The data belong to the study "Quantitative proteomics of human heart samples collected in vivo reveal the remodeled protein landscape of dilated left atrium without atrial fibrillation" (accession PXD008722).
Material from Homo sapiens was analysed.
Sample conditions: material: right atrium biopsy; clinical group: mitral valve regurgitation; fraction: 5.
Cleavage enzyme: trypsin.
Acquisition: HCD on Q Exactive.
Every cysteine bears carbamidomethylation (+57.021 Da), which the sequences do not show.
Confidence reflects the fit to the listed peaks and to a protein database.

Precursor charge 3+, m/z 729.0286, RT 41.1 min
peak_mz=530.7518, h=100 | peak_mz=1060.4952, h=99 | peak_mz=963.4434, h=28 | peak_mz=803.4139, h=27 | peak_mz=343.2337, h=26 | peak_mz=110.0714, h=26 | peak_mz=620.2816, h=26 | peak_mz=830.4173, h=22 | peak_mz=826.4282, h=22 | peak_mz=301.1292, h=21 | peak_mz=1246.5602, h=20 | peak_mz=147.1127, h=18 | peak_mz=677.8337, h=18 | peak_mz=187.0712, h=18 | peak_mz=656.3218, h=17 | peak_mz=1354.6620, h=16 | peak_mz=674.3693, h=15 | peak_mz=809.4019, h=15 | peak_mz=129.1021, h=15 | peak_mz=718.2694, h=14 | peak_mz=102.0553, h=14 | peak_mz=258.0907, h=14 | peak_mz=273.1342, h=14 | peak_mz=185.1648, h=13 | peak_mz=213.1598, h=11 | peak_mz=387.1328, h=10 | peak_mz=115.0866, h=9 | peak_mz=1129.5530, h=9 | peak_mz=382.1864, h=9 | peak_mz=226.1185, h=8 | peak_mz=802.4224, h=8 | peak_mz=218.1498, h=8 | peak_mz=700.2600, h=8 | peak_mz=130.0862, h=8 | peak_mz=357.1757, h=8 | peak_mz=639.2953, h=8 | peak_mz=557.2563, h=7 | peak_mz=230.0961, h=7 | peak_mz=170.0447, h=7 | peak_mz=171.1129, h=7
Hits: {"VLAENEIGIGEPCETTEPVK": 0.99}
Calculated mass: 2184.0620 Da
Mass error: +0.9 ppm
Explained intensity: 71%
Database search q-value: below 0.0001
Protein: Titin (TTN, Q8WZ42)
Taxon: Homo sapiens
Precursor neutral mass: 2184.064 Da
Residues the ladder does not order: V1-L2, A3-E6, I7-G8, G10-E11, T15-E17, P18-V19
Matched peaks: imm E 102.0553; y1-H2O 129.1021; y1-NH3 130.0862; y1 147.1127; IG internal 171.1129; a2 185.1648; GE internal 187.0712; b2 213.1598; PC-CO internal 230.0961; PC internal 258.0907; y3 343.2337; NEI internal 357.1757; EPC internal 387.1328; y9++ 530.7518; b6-NH3 639.2953; b6 656.3218; y6 674.3693; PCETTE internal 718.2694; y7 803.4139; b8-NH3 809.4019; b8 826.4282; y8 963.4434; y9 1060.4952; y11 1246.5602